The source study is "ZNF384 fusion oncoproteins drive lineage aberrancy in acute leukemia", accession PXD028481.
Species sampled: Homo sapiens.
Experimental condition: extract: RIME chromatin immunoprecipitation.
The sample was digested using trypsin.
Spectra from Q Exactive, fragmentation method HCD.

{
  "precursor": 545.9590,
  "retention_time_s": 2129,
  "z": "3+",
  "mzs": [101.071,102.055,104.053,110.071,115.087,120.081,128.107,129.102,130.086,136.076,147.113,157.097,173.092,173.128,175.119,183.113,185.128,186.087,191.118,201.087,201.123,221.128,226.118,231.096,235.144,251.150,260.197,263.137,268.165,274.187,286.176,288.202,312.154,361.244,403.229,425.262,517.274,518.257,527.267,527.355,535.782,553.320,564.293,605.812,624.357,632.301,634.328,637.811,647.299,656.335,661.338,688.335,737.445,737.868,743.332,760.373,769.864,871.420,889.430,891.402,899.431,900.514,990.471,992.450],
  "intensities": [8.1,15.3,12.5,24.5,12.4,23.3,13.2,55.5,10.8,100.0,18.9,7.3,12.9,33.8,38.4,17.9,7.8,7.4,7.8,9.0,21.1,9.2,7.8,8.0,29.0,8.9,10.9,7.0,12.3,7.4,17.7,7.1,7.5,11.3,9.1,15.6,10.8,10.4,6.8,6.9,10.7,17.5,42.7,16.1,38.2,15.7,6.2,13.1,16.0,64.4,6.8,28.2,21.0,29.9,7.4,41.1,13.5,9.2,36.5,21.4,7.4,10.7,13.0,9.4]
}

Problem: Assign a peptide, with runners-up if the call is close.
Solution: KTFANSSYLAQHIR
Estimated confidence: 99%

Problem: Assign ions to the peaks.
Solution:
  101.07 imm(Q)
  110.07 imm(H)
  120.08 imm(F)
  136.08 imm(Y)
  175.12 y(1)
  288.20 y(2)
  425.26 y(3)
  553.32 y(4)
  624.36 y(5)
  632.30 b(6)-NH3
  737.45 y(6)
  899.43 b(8)
  900.51 y(7)

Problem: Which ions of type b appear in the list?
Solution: b8.

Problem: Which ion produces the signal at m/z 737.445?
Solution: The peak at m/z 737.445 comes from y(6), that is, the last 6 residues (LAQHIR), charge 1+.